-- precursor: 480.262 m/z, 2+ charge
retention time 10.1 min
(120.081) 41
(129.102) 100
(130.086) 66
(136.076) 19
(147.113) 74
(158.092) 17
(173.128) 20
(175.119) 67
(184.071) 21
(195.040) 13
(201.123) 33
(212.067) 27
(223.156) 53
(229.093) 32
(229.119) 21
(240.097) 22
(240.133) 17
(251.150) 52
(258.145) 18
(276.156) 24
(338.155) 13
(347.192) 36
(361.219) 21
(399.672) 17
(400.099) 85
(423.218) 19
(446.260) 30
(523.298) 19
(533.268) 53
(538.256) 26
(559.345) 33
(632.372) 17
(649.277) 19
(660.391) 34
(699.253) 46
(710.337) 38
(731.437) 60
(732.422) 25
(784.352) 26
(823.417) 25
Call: NNATLVAEK, probability 99%
Formula: C40H70N12O15 | Theoretical neutral mass: 958.5084 Da | Intensity explained: 39% | Backbone bonds with an ion: 7 of 8 | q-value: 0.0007 | Residues the ladder does not order: none
Fragment assignments:
| m/z | ion |
|---|---|
| 129.10 | y1-H2O |
| 130.09 | y1-NH3 |
| 147.11 | y1 |
| 212.07 | b2-NH3 |
| 229.09 | b2 |
| 258.15 | y2-H2O |
| 276.16 | y2 |
| 347.19 | y3 |
| 446.26 | y4 |
| 559.35 | y5 |
| 660.39 | y6 |
| 731.44 | y7 |

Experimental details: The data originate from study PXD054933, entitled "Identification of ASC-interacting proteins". Sample species: Mus musculus. Sample conditions: material: bone marrow-derived macrophages; genotype: Asc knockout; treatment: LPS plus ATP; dose: LPS 500 ng/mL, ATP 5 mM; extract: anti-ASC immunoprecipitation. The peptides result from digestion with trypsin. Data were collected with HCD fragmentation on Q Exactive HF.